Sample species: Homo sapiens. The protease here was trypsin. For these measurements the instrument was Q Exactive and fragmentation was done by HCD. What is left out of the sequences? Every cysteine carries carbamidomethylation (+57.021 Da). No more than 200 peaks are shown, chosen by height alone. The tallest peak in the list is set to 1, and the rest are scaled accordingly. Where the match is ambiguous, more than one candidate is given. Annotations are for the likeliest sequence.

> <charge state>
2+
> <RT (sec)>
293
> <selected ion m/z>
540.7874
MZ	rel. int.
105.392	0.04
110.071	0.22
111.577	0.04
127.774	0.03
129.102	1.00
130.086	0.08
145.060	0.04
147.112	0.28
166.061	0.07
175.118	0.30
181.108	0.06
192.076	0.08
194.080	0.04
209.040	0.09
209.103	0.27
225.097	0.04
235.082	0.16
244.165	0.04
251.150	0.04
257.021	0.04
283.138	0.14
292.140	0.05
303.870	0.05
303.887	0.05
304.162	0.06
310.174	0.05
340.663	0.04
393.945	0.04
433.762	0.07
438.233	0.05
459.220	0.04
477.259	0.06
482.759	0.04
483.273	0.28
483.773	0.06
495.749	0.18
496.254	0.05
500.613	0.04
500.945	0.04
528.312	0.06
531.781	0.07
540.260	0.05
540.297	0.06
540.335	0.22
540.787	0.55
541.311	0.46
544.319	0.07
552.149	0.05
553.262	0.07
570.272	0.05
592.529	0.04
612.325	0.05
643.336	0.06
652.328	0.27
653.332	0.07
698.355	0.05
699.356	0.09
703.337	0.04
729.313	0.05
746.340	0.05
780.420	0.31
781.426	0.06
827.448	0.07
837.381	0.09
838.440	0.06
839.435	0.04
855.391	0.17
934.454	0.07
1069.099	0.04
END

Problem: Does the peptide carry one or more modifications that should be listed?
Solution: The answer is no.

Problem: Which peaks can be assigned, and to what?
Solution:
- y_1-H2O, 129.102
- precursor++, 540.787
- y_6, 780.420
- y_1, 147.112
- y_8++, 483.273
- y_5, 652.328
- b_3-H2O, 283.138
- y_1-NH3, 130.086
- y_4, 553.262
- y_5 isotope, 653.332
- precursor-H2O++, 531.781
- b_8, 934.454
- y_6 isotope, 781.426
- b_5, 528.312
- b_6, 643.336
- y_8++ isotope, 483.773
- y_2, 310.174
- y_3, 438.233
- b_8-NH3++, 459.220
- a_2, 145.060

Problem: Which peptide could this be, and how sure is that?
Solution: DGKKVDQYK 0.99

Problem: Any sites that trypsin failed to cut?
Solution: Missed cleavage count: 2; located after K3 and K4.

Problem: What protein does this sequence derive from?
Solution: Thioredoxin domain-containing protein 5 (TXNDC5, Q8NBS9), residues 270 to 278.